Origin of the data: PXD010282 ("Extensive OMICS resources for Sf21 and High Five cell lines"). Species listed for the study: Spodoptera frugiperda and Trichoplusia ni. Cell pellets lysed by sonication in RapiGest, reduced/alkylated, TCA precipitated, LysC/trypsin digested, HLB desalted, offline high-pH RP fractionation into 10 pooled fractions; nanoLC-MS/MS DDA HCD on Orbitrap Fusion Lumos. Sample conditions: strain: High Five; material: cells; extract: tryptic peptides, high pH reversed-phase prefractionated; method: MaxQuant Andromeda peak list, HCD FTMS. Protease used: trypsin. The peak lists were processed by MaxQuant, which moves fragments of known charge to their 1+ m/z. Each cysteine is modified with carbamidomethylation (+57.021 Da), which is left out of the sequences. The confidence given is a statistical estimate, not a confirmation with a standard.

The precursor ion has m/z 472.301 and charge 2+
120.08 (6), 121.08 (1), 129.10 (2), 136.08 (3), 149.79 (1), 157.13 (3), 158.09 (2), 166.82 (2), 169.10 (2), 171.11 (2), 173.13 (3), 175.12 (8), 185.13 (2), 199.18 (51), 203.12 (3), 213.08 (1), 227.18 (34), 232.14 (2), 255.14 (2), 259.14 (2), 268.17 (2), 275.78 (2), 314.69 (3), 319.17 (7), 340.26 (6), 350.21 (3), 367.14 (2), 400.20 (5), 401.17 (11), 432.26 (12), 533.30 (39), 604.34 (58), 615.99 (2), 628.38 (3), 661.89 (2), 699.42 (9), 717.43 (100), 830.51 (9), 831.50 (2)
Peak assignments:
175.12: y1
232.14: y2
319.17: y3
432.26: y4
533.30: y5
604.34: y6
717.43: y7
830.51: y8
227.18: b2
340.26: b3
158.09: y1-NH3
699.42: y7-H2O
350.21: y7-H2O++
199.18: a2
157.13: int(LA-CO)
185.13: int(LA)
Possible sequences: {"LLLATLSGR": "99%"}
Explained intensity: 85%
Bond coverage: 8 of 8
Measured neutral mass: 942.587 Da
Residues the ladder does not order: none